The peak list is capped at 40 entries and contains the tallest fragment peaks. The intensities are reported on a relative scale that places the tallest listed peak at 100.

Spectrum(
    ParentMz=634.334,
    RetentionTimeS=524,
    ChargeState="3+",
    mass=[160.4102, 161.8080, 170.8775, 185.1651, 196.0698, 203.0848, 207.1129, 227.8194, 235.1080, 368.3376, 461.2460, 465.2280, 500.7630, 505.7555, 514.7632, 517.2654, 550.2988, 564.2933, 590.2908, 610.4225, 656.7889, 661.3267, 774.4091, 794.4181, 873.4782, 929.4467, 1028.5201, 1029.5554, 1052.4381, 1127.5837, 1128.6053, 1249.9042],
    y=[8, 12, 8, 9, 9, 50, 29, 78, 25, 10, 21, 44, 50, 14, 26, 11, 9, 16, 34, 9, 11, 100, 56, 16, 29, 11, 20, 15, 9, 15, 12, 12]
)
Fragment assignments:
461.2460: y4
590.2908: y5 +E
661.3267: y6 +A
774.4091: y7 +I
873.4782: y8 +V
235.1080: b2 +AY
929.4467: b9
465.2280: b9^2
1028.5201: b10 +V
514.7632: b10^2
1127.5837: b11 +V
564.2933: b11^2
505.7555: b10-H2O^2
207.1129: a2
Peptide: AYTKAHAEGVVIAEATNR, probability 90%
Mods: none
Elemental formula: C82H133N25O27
Explained intensity: 57%
Backbone bonds with an ion: 7 of 17
Precursor neutral mass: 1899.980 Da
Order taken from the database: A1-Y2, T3-G9, A15-R18

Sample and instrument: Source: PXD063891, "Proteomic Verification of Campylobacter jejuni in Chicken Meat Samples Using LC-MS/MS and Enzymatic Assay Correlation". Bacterial colonies isolated from retail chicken meat, screened with a chromogenic hippuricase assay for Campylobacter jejuni, were analysed by shotgun proteomics to verify species identity. Isolates with both positive and negative enzymatic results were included. The sample: material: bacterial colonies isolated from retail chicken meat; medium: selective agar, microaerobic, 37 °C; extract: whole-cell lysate, in-gel trypsin digest. enzyme=trypsin. Measured on Orbitrap Exploris 240.